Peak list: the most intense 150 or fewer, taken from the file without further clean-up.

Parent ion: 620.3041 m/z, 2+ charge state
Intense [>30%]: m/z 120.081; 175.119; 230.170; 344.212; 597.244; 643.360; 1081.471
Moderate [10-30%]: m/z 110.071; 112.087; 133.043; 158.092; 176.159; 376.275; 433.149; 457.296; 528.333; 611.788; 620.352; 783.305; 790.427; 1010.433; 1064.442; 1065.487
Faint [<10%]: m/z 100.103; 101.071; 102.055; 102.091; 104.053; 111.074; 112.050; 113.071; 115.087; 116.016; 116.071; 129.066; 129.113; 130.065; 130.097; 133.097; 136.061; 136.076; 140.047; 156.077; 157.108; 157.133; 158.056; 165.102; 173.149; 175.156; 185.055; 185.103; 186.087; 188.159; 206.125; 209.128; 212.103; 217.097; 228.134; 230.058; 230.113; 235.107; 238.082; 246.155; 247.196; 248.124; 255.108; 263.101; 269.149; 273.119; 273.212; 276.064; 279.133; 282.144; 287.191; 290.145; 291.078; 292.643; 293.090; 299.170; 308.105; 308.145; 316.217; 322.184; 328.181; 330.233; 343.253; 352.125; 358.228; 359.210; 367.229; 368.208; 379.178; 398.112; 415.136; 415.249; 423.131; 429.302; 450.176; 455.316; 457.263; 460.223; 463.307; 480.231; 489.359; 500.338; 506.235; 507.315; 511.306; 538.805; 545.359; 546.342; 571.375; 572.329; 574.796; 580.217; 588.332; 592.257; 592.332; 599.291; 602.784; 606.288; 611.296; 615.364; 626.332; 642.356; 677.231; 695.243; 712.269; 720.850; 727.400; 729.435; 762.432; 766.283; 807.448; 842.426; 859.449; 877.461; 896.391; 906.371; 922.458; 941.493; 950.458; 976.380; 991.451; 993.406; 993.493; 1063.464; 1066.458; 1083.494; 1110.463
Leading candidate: (+229.16)-NLADFC(+57.02)DR [0.99]
Modifications: a TMT 6/10/11-plex tag on the N-terminus and carbamidomethylation on C6
Error: +1.6 ppm
Bond coverage: 7 of 7
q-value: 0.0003
Protein match: Failed axon connections homolog (NEMVEDRAFT_v1g98829, A7RZI7)
Precursor neutral mass: 1238.594 Da
Stretches of unproven order: none
Assigned peaks: y1 (175.12), y2 (290.15), y3 (450.18), y4 (597.24), y5 (712.27), y6 (783.31), y7 (896.39), b1 (344.21), b2 (457.30), b3 (528.33), b4 (643.36), b5 (790.43), b6 (950.46), b7 (1065.49), y1-H2O (157.11), y1-NH3 (158.09), y2-NH3 (273.12), y3-NH3 (433.15), y4-NH3 (580.22), y5-NH3 (695.24), y6-NH3 (766.28), b3-NH3 (511.31), b4-NH3 (626.33), a1 (316.22), a2 (429.30), a3 (500.34), a4 (615.36), a5 (762.43), a6 (922.46), precursor-H2O++ (611.30), precursor-NH3++ (611.79), internal DF-CO (235.11), internal DF (263.10), internal C(+57.02)D (276.06), internal FC(+57.02) (308.11), internal DFC(+57.02) (423.13), immonium R-NH3 (112.09), immonium F (120.08), immonium R (129.11), immonium C(cam) (133.04), cleaved tag (230.17)

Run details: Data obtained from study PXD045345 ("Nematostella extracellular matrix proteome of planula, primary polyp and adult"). Taxonomy: Nematostella vectensis. Sample details: material: decellularized mesoglea (extracellular matrix). Peptides were generated by digestion with trypsin. What were the spectra measured on? Q Exactive.